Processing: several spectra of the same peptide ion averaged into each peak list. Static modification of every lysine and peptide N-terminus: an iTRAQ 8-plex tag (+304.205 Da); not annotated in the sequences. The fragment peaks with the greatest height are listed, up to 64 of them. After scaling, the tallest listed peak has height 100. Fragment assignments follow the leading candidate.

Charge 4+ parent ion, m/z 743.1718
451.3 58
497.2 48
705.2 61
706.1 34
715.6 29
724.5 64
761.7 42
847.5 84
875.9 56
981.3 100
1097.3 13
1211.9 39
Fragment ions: {"b5": 847.5, "y10^2": 724.5, "b10^2": 705.2, "y1": 451.3, "b13^2": 875.9, "y6^2": 497.2, "b11^2": 761.7, "b19^2": 1211.9, "y10-18^2": 715.6, "b17^2": 1097.3}
First choice: TVVDQYGQTILDLLLSETQPK
Assignment confidence: uncertain, 60%

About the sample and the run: Organism(s): Arabidopsis thaliana. Fragmentation used: CID. The fragment scans are low resolution (about ±0.5 m/z).